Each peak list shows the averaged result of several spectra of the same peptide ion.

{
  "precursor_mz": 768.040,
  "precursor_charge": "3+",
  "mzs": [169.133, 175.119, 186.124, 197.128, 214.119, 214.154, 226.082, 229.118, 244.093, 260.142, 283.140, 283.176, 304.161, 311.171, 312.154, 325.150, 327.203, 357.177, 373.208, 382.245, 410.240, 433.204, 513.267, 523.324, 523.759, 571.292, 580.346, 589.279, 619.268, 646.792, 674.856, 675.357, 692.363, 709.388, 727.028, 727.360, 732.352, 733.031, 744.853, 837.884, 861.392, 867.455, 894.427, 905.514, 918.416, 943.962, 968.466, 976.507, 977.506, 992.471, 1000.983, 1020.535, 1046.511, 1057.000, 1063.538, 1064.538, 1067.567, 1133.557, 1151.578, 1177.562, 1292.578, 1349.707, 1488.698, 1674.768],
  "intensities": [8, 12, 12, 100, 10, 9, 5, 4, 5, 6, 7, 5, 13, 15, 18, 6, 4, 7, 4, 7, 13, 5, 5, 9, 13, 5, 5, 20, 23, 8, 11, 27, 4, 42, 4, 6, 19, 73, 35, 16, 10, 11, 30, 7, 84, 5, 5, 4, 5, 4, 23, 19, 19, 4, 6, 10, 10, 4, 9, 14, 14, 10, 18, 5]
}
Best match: IM(cam)NVLGEPVDMKGEIGEEER
Confidence: 70%
Next best: (cam)-IMNVLGEPVDMKGEIGEEER (confidence 30%)
Protein match: ATP synthase subunit beta (atpD, P0ABB4); Species: Escherichia coli
Assigned peaks, assuming the first:
y1+	175.119
y2+	304.161
y3+	433.204
y5+	619.268
y6+	732.352
y7+	861.392
y8+	918.416
y9+	1046.511
y9++	523.759
y10+	1177.562
y10++	589.279
y11+	1292.578
y11++	646.792
y13+	1488.698
y13++	744.853
y15+	1674.768
y15++	837.884
y16++	894.427
y17++	943.962
y18++	1000.983
y18-NH3++	992.471
PV-CO internal	169.133
KG internal	186.124
PV internal	197.128
NV internal	214.119
MK internal	260.142
PVD internal	312.154
NVL internal	327.203
GEIG internal	357.177
PVDMK internal	571.292

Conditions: The specimen is from Escherichia coli. Note that fragmentation was by HCD.